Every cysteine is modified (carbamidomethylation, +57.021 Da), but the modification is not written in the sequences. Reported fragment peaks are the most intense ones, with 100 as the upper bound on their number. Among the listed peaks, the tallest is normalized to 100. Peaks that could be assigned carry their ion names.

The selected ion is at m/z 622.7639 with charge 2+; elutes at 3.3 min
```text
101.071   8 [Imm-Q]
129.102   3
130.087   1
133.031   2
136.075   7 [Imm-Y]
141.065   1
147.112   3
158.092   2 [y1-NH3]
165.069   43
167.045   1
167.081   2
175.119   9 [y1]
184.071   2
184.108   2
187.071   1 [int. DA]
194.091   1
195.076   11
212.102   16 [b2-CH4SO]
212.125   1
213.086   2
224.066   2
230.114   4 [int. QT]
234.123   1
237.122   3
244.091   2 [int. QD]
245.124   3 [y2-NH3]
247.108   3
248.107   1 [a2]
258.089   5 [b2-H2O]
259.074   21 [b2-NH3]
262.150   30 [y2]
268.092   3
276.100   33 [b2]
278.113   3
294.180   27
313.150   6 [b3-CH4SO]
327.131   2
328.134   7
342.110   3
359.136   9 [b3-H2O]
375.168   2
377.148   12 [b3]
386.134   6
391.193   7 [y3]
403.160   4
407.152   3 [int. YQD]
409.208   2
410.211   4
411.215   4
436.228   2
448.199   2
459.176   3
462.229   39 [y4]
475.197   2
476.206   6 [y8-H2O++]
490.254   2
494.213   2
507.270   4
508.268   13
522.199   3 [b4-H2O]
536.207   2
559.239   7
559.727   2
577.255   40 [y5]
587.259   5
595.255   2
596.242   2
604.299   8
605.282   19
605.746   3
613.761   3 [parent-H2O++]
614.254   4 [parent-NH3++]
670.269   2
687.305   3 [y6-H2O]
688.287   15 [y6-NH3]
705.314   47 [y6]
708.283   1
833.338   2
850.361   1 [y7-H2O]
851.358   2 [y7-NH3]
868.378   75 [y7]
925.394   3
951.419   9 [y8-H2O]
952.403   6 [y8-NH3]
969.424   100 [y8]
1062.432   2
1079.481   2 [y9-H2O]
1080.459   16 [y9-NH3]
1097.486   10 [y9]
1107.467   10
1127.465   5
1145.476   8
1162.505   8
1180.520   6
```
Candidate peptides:
- M[+15.9949]QTYQDAESR (near certain)
Calculated monoisotopic mass: 1243.5139 Da
Mass error: -0.5 ppm
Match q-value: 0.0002
Order not fixed by the main ion series: none

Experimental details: Digestion protease: trypsin. Mass spectrometer used: Orbitrap Fusion Lumos.